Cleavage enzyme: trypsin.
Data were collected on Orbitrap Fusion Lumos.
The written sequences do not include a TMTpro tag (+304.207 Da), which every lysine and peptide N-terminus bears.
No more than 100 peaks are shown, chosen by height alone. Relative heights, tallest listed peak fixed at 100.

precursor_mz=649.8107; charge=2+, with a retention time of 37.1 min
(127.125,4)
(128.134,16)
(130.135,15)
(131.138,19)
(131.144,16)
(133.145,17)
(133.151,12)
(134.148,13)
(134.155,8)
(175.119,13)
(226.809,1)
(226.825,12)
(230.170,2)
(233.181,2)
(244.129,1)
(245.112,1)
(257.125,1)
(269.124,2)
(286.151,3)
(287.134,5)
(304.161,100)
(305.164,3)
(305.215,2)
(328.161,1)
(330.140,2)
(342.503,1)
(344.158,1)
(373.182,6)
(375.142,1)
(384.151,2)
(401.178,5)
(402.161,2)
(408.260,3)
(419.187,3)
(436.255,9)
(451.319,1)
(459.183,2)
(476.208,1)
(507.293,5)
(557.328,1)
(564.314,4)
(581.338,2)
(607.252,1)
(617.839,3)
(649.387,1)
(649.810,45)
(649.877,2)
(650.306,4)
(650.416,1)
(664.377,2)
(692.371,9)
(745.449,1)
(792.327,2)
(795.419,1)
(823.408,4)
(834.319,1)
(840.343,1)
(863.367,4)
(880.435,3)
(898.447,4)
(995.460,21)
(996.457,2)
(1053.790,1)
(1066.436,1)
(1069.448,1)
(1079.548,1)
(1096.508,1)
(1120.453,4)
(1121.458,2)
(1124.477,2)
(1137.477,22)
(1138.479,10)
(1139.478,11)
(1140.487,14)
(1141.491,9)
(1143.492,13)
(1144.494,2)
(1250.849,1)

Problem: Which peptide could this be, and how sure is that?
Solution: MAGQMGN(+0.98)ER (0.99)

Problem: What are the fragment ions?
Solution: 127.125 -> tag reporter | 128.134 -> tag reporter | 130.135 -> tag reporter | 131.138 -> tag reporter | 131.144 -> tag reporter | 133.145 -> tag reporter | 133.151 -> tag reporter | 134.148 -> tag reporter | 134.155 -> tag reporter | 175.119 -> y(1) | 257.125 -> AGQ internal | 286.151 -> y(2)-H2O | 287.134 -> y(2)-NH3 | 304.161 -> y(2) | 305.164 -> y(2) M+1 | 305.215 -> tag ion | 401.178 -> y(3)-H2O | 402.161 -> y(3)-NH3 | 408.260 -> a(1) | 419.187 -> y(3) | 436.255 -> b(1) | 459.183 -> y(4)-NH3 | 476.208 -> y(4) | 507.293 -> b(2) | 564.314 -> b(3) | 607.252 -> y(5) | 649.810 -> p^2 | 650.306 -> p^2 M+1 | 664.377 -> a(4) | 692.371 -> b(4) | 792.327 -> y(7) | 795.419 -> a(5) | 823.408 -> b(5) | 863.367 -> y(8) | 880.435 -> b(6) | 995.460 -> b(7) | 996.457 -> b(7) M+1

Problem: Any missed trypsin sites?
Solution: Count: 0.

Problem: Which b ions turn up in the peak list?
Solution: b1, b2, b3, b4, b5, b6 and b7.

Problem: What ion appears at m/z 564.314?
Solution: That's b(3) at m/z 564.314, in other words the first 3 residues (MAG), charge 1+.

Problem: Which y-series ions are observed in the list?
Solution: y1, y2, y3, y4, y5, y7 and y8.